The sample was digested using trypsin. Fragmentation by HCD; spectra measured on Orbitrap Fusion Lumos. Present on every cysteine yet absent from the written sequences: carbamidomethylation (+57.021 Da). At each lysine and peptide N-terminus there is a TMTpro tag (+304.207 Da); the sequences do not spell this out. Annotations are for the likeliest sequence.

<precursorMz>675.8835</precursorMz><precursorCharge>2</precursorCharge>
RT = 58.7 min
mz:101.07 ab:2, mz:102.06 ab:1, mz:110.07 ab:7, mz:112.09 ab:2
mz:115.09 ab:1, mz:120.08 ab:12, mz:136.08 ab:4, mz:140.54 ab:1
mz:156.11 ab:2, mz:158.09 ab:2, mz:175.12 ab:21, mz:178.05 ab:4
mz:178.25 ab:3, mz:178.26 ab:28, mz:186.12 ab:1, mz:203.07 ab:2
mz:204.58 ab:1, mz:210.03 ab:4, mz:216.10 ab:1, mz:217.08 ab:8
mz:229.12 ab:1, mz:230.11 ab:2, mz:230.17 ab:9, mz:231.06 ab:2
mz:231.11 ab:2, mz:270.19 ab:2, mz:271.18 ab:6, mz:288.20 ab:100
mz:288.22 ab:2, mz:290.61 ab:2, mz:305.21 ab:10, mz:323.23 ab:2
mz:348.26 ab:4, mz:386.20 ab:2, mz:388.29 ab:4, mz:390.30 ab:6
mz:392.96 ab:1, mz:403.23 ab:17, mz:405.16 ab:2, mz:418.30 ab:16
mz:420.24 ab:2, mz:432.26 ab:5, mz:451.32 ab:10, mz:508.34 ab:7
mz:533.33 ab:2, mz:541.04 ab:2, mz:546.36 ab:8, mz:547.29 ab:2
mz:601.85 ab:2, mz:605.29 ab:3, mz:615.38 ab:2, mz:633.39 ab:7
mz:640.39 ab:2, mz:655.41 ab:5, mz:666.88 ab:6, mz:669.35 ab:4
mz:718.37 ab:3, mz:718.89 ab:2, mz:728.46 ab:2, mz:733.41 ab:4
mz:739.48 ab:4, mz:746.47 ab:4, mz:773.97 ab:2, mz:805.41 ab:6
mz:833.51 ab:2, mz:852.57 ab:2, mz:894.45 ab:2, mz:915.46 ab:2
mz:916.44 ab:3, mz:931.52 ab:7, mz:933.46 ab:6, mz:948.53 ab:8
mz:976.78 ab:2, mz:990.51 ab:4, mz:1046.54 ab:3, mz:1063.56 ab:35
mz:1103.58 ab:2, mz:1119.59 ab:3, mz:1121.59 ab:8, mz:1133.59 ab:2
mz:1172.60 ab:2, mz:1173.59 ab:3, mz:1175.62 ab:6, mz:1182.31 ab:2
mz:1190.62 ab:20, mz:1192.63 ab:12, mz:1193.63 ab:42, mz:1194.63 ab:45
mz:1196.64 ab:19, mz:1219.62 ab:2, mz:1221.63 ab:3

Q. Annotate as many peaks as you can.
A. {"175.12": "y1 +R", "288.20": "y2 +L", "403.23": "y3 +D", "605.29": "y5 +SD", "718.37": "y6 +L", "805.41": "y7 +S", "933.46": "y8 +Q", "418.30": "b1 +L", "546.36": "b2 +Q", "633.39": "b3 +S", "746.47": "b4 +L", "833.51": "b5 +S", "948.53": "b6 +D", "1063.56": "b7 +D", "158.09": "y1-NH3", "270.19": "y2-H2O", "271.18": "y2-NH3", "386.20": "y3-NH3", "915.46": "y8-H2O", "916.44": "y8-NH3", "615.38": "b3-H2O", "728.46": "b4-H2O", "390.30": "a1", "666.88": "prec-H2O++", "203.07": "int. SD", "216.10": "int. QS", "229.12": "int. DL", "231.06": "int. DD", "101.07": "imm. Q", "112.09": "imm. R-NH3", "305.21": "cleaved tag"}

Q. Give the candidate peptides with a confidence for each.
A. LQSLSDDLR
How sure: almost certain, 99%
Close rivals: n/a